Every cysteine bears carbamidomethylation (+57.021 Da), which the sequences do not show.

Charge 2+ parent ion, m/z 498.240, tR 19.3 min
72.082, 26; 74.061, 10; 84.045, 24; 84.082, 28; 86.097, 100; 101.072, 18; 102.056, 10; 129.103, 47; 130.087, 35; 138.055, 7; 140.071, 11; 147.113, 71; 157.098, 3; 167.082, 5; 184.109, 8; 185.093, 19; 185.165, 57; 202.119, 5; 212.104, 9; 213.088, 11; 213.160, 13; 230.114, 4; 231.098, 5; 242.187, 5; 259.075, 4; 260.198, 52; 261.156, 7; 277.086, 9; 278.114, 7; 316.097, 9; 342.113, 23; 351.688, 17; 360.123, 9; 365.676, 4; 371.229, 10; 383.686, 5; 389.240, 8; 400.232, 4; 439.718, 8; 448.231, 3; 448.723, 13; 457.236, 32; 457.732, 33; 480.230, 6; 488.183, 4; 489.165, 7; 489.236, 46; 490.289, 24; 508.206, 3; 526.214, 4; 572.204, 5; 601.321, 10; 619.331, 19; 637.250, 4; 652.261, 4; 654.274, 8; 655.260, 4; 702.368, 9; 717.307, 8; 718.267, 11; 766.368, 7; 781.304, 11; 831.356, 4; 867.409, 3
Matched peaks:
147.113,y1 +K
260.198,y2 +L
389.240,y3 +E
490.289,y4 +T
619.331,y5 +E
766.368,y6 +M[+15.9949]
383.686,y6++
867.409,y7 +T
230.114,b2 +QT
129.103,y1-H2O
130.087,y1-NH3
242.187,y2-H2O
371.229,y3-H2O
601.321,y5-H2O
702.368,y6-CH4SO
351.688,y6-CH4SO++
212.104,b2-H2O
213.088,b2-NH3
360.123,b3-NH3
488.183,b4-H2O
489.165,b4-NH3
718.267,b6-H2O
831.356,b7-H2O
101.072,a1
202.119,a2
489.236,precursor-H2O++
231.098,int(ET)
259.075,int(M[+15.9949]E-H2O)
277.086,int(M[+15.9949]E)
74.061,immonium T
84.045,immonium E-H2O
84.082,immonium K-NH3
86.097,immonium L/I
102.056,immonium E
Peptide: QTM[+15.9949]ETELK
Chance of being right: 0.99
Competing matches: n/a
Modifications: oxidation on M3
Explained intensity: 65%
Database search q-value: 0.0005
Protein: Desmoplakin b (LOC115591463, A0A671W225)
Residues: 1428-1435
Species: Sparus aurata
Neutral mass: 994.465 Da
Order not fixed by the main ion series: none

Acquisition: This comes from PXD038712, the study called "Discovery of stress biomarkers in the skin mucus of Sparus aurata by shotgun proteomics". Derived from Sparus aurata. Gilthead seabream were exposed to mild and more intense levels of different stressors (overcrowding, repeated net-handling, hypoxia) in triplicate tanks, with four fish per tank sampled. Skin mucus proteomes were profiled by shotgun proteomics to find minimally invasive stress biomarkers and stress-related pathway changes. Sample details: material: skin mucus; treatment: hypoxia. Cleaved with trypsin. The instrument in this experiment was Q Exactive.